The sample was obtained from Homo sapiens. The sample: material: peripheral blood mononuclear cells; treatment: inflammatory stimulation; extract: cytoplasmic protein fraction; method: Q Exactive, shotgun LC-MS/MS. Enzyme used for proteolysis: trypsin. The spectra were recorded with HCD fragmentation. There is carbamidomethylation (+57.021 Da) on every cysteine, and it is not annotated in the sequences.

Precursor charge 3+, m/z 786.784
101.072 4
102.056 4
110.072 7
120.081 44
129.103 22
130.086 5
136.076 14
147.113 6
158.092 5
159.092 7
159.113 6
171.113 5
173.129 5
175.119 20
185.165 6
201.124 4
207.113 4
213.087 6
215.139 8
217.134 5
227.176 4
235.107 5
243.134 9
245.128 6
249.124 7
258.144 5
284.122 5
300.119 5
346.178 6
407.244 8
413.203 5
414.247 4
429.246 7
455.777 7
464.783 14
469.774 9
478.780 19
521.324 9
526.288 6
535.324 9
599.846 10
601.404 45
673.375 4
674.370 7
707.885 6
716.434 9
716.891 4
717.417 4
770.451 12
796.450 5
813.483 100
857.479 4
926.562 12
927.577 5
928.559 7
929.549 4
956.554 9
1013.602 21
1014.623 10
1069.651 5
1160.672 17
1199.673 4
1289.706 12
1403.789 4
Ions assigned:
175.119 → y1
601.404 → y5
716.434 → y6
813.483 → y7
407.244 → y7++
926.562 → y8
1013.602 → y9
1160.672 → y10
1289.706 → y11
414.247 → b3
770.451 → b6
857.479 → b7
429.246 → b7++
956.554 → b8
478.780 → b8++
1069.651 → b9
535.324 → b9++
599.846 → b10++
673.375 → b11++
716.891 → b12++
158.092 → y1-NH3
796.450 → y7-NH3
469.774 → b8-H2O++
707.885 → b12-H2O++
928.559 → a8
173.129 → internal SI-CO
201.124 → internal SI
207.113 → internal FS-CO
213.087 → internal PD
215.139 → internal IE-CO
227.176 → internal LL
235.107 → internal FS
243.134 → internal IE
258.144 → internal KE
300.119 → internal PDS
413.203 → internal SIPD
526.288 → internal PDSLL
102.056 → immonium E
120.081 → immonium F
Candidate: RKEKLDSVIEFSIPDSLLIR (0.99)
Mods: none | Formula: C106H180N28O32 | Backbone bonds with an ion: 12 of 19